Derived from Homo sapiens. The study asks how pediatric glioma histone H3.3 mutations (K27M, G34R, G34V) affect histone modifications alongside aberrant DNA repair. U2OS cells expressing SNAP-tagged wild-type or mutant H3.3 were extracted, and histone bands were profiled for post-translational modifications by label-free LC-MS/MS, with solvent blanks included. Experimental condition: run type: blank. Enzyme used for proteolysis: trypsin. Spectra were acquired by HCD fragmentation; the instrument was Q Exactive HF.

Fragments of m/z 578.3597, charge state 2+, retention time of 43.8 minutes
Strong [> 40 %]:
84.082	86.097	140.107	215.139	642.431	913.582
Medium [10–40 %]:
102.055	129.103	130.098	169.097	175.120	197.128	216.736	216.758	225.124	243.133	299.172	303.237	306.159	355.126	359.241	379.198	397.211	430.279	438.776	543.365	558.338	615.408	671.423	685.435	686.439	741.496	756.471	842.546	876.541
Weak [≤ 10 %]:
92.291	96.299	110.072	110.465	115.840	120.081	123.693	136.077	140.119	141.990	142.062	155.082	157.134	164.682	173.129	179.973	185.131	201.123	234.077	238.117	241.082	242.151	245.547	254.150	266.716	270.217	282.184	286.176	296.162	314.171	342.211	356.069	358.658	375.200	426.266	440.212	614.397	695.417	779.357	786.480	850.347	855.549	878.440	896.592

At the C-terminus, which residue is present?
Arginine, R.

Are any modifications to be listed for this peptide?
Yes, it is modified: propionylation on K7 and propionylation on K8.

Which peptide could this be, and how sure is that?
#1 EIATVVK(prop)K(prop)R - 0.90

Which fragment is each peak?
86.10: imm L/I
102.06: a1
175.12: y1
215.14: a2
225.12: b2-18
243.13: b2
286.18: a3
296.16: b3-18
314.17: b3
342.21: y2-17
359.24: y2
397.21: b4-18
543.37: y3
642.43: y4
741.50: y5
842.55: y6
913.58: y7